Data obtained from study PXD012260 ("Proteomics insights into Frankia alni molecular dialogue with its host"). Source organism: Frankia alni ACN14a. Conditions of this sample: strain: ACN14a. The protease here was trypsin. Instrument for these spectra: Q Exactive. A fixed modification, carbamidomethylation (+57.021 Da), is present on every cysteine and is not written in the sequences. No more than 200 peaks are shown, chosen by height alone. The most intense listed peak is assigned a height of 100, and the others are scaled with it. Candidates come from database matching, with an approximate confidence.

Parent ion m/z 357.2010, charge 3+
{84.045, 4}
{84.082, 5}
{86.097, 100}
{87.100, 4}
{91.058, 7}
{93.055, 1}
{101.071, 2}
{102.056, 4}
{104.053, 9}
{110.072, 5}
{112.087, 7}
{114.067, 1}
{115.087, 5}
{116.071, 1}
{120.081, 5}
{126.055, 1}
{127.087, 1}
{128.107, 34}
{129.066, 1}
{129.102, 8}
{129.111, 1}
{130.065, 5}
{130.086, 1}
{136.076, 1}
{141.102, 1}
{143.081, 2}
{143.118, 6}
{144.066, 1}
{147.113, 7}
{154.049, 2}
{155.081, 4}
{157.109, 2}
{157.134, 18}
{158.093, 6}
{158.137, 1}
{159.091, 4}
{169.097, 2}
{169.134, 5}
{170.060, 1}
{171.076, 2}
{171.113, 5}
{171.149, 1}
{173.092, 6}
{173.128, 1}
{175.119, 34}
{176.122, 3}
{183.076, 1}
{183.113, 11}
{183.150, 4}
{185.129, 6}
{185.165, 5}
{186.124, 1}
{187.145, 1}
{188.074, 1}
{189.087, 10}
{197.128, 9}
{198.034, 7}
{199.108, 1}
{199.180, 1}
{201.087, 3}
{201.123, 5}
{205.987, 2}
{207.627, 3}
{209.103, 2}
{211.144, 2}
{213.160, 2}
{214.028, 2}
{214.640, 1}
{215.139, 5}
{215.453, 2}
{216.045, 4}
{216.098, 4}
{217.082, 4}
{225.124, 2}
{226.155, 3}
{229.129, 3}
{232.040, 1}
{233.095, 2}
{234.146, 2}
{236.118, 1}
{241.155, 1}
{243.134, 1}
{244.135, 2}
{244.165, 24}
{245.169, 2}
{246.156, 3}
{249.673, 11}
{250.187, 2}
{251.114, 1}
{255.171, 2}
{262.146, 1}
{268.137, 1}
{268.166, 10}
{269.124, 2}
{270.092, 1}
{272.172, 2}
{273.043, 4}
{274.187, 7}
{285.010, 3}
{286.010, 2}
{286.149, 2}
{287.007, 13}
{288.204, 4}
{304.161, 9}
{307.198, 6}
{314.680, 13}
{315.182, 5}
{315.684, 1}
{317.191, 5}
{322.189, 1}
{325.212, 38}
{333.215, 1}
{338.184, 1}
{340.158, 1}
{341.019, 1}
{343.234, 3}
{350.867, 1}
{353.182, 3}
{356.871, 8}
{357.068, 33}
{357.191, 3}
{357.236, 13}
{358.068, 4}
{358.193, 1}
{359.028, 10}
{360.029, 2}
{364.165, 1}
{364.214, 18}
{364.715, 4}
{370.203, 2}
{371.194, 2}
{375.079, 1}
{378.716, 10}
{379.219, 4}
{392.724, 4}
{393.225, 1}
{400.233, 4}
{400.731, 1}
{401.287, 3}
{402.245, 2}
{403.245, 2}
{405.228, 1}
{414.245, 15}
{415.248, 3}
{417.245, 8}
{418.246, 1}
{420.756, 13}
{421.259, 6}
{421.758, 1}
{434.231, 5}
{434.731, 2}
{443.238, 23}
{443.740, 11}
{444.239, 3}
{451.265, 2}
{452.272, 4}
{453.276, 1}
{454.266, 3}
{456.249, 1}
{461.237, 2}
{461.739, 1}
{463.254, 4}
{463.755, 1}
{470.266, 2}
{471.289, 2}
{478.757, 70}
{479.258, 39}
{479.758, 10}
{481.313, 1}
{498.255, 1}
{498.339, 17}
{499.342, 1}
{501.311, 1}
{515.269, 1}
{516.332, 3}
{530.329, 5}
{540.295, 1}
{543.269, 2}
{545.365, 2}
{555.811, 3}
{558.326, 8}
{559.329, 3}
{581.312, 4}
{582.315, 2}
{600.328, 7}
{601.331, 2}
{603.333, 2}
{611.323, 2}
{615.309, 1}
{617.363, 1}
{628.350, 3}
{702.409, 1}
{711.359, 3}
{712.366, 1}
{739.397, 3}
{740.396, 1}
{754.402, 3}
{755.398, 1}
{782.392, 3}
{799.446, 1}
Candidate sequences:
  LAERWPAAR (0.99)
Modifications: none; Chemical formula: C48H76N16O12; Calculated monoisotopic mass: 1068.5829 Da; Error: -1.6 ppm; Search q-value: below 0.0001; Stretches of unproven order: none
Fragment annotation:
| m/z | ion |
|---|---|
| 86.097 | immonium L/I |
| 478.757 | y8(2+) |
| 479.258 | y8(2+)+i |
| 175.119 | y1 |
| 443.238 | y7(2+) |
| 157.134 | a2 |
| 414.245 | y4 |
| 443.740 | y7(2+)+i |
| 479.758 | y8(2+)+2i |
| 378.716 | y6(2+) |
| 112.087 | immonium R-17 |
| 600.328 | y5 |
| 185.129 | b2 |
| 158.093 | y1-17 |
| 434.231 | y7-18(2+) |
| 317.191 | y3 |
| 379.219 | y6(2+)+i |
| 159.091 | immonium W |
| 102.056 | immonium E |
| 87.100 | immonium L/I+i |
| 84.045 | immonium E-18 |
| 357.191 | int AER |
| 207.627 | y4(2+) |
| 246.156 | y2 |
| 176.122 | y1+i |
| 444.239 | y7(2+)+2i |
| 415.248 | y4+i |
| 739.397 | y6-17 |
| 229.129 | y2-17 |
| 601.331 | y5+i |
| 370.203 | y6-17(2+) |
| 543.269 | int AERW |
| 434.731 | y7-18(2+)+i |
| 157.109 | y1-18 |
| 358.193 | int AER+i |
| 740.396 | y6-17+i |
| 158.137 | a2+i |